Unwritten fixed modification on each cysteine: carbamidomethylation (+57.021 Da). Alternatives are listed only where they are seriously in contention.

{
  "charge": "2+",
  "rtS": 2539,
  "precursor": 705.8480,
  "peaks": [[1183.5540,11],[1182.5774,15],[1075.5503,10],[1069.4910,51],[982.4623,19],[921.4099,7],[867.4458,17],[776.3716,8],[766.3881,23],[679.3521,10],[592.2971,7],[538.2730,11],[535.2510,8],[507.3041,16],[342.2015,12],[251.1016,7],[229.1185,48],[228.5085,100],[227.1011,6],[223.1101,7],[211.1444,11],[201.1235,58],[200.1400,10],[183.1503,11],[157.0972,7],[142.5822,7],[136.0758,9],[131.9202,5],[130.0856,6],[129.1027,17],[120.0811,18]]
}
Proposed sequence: no peptide assigned
Measured neutral mass: 1409.681 Da

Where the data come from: Organism(s): Homo sapiens. Sample details: strain: A549; material: cells. Digestion: trypsin. Fragmentation was carried out by HCD, with Orbitrap Exploris 480 as the instrument.